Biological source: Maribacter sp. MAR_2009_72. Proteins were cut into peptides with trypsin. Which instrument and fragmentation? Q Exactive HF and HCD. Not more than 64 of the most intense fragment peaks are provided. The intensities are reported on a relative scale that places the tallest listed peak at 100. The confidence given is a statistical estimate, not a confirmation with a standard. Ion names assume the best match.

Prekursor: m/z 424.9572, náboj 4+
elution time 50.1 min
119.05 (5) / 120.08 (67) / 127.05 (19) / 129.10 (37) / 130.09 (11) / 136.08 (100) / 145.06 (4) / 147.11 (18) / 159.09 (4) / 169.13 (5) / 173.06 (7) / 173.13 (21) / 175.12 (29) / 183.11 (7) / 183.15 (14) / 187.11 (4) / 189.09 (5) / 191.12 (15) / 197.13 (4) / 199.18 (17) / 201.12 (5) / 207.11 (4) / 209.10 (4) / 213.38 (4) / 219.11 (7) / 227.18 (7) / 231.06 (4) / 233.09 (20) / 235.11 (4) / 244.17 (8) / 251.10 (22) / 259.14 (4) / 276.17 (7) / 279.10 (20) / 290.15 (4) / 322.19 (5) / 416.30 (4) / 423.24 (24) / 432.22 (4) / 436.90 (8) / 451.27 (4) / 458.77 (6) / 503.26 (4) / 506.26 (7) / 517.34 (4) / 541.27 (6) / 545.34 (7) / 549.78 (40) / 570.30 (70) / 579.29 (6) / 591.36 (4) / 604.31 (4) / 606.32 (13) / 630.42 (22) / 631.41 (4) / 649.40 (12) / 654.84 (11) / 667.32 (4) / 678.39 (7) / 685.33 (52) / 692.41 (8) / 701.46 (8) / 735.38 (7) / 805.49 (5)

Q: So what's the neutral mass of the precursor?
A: Multiplying (m/z − 1.00728) by 4 gives a neutral mass of 1695.800 Da.

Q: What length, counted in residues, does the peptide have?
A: Number of residues: 14.

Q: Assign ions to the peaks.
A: y1 +R at 175.12, y2 +D at 290.15, y7 2+ at 506.26, y8 2+ +S at 549.78, y9 2+ +I at 606.32, y10 2+ +P at 654.84, y10 3+ at 436.90, b2 +GD at 173.06, y8-NH3 2+ at 541.27, a2 at 145.06, immonium W at 159.09

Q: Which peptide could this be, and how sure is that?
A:
#1 GDDTPISWLHREDR, probability 99%